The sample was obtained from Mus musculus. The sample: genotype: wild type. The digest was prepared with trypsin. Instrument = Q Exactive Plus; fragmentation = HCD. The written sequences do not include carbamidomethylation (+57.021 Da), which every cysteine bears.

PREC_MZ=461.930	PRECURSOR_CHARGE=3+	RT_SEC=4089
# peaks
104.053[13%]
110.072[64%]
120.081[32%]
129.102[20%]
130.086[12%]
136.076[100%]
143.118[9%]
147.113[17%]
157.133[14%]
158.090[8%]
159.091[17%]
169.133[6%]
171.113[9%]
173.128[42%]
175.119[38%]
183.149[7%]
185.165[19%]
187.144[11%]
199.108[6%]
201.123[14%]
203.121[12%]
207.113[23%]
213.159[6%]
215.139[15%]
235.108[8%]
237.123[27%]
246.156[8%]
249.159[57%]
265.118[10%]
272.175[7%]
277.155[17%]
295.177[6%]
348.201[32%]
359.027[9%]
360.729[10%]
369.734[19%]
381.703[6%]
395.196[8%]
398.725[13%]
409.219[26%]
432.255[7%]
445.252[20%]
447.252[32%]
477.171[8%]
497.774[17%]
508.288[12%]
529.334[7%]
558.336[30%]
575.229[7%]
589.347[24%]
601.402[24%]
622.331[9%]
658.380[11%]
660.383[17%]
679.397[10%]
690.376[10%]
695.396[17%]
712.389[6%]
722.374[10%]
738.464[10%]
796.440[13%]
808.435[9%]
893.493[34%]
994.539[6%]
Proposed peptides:
1) LYITPTHIQAAR 0.99
PTMs: none | Chemical formula: C63H102N18O17 | Monoisotopic mass: 1382.7670 Da | Backbone bonds with an ion: 9 of 11 | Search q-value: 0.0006 | Precursor neutral mass: 1382.768 Da | Peptide ends: one end was not made by the enzyme | Stretches of unproven order: L1-Y2, Q9-A10
Ions assigned:
| m/z | ion |
|---|---|
| 110.072 | imm(H) |
| 136.076 | imm(Y) |
| 158.090 | y1-NH3 |
| 171.113 | internal TP-CO |
| 175.119 | y1 |
| 187.144 | internal IT-CO |
| 199.108 | internal TP |
| 215.139 | internal IT |
| 246.156 | y2 |
| 249.159 | a2 |
| 277.155 | b2 |
| 348.201 | y6^2 |
| 398.725 | y7^2 |
| 445.252 | y4 |
| 447.252 | y8^2 |
| 497.774 | y9^2 |
| 558.336 | y5 |
| 695.396 | y6 |
| 796.440 | y7 |
| 808.435 | b7-H2O |
| 893.493 | y8 |
| 994.539 | y9 |